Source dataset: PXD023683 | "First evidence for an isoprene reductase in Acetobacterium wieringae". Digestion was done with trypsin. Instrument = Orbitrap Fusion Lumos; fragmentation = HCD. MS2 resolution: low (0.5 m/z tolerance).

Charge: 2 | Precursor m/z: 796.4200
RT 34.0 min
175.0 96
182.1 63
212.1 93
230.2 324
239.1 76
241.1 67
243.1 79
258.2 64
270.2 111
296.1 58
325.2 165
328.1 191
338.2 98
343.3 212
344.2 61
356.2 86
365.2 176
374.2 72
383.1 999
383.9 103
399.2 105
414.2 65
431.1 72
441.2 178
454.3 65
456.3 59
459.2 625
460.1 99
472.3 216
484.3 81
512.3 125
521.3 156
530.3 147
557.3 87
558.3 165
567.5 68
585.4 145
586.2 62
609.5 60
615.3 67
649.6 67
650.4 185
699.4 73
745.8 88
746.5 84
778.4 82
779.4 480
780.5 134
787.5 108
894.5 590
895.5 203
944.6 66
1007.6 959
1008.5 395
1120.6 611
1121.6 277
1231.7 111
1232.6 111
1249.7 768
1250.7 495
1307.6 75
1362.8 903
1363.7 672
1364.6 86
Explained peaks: 175.0 = y_1 | 374.2 = y_3 | 521.3 = y_4 | 650.4 = y_5 | 779.4 = y_6 | 894.5 = y_7 | 1007.6 = y_8 | 1120.6 = y_9 | 1249.7 = y_10 | 1362.8 = y_11 | 230.2 = b_2 | 343.3 = b_3 | 472.3 = b_4 | 585.4 = b_5 | 356.2 = y_3-H2O | 1231.7 = y_10-H2O | 1232.6 = y_10-NH3 | 212.1 = b_2-H2O | 325.2 = b_3-H2O | 454.3 = b_4-H2O | 567.5 = b_5-H2O | 557.3 = a_5 | 787.5 = precursor-H2O^2 | 586.2 = b_5 isotope | 780.5 = y_6 isotope | 895.5 = y_7 isotope | 1008.5 = y_8 isotope | 1121.6 = y_9 isotope | 1250.7 = y_10 isotope | 1363.7 = y_11 isotope
Candidate: TKLEILDEEFQAR
P(correct): 0.99
Molecular formula: C70H114N18O24 | Theoretical neutral mass: 1590.8253 Da | Explained intensity: 66% | Bond coverage: 10 of 12 | Precursor neutral mass: 1590.825 Da